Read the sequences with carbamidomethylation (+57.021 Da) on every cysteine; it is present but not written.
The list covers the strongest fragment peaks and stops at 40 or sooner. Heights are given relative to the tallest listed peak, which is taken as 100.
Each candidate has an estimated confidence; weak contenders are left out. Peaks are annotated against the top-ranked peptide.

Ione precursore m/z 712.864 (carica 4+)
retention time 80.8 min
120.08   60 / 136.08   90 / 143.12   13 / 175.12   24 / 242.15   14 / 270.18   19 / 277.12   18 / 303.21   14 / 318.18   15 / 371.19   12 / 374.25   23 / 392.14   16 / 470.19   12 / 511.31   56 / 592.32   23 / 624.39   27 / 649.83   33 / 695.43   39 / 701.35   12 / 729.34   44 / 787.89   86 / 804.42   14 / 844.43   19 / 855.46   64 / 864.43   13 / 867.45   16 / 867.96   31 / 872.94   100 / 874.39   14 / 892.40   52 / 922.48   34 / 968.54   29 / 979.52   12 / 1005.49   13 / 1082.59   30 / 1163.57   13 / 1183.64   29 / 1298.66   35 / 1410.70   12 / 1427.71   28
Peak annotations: [(120.08, "imm(F)"), (136.08, "imm(Y)"), (175.12, "y1"), (242.15, "b2"), (270.18, "int. LVG"), (277.12, "int. FE"), (303.21, "y2"), (318.18, "int. GLF"), (371.19, "b3"), (374.25, "y3"), (392.14, "int. FED"), (511.31, "y4"), (592.32, "y10 2+"), (624.39, "y5"), (649.83, "y11 2+"), (695.43, "y6"), (701.35, "a7"), (729.34, "b7"), (787.89, "y13 2+"), (844.43, "y14 2+"), (855.46, "y7"), (864.43, "y15-NH3 2+"), (872.94, "y15 2+"), (874.39, "b8-H2O"), (892.40, "b8"), (922.48, "y16 2+"), (968.54, "y8"), (1005.49, "b9"), (1082.59, "y9"), (1183.64, "y10"), (1298.66, "y11"), (1427.71, "y12")]
Candidate sequences:
1. LQEASEAYLVGLFEDTNLCAIHAKR (prob. 99%)
Modifications: only the fixed ones
Molecular formula: C125H198N34O40S
Calculated monoisotopic mass: 2847.4225 Da
Residues the ladder does not order: L1-Q2, A4-A7

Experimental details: In terms of species, the sample is from Homo sapiens. The sample: clinical group: histologically normal; time: fetal; material: gut; extract: basic reversed-phase peptide fractionation; method: basic reversed-phase fractionation, LTQ Orbitrap Elite; fraction: 14. Fragment ions were generated by HCD.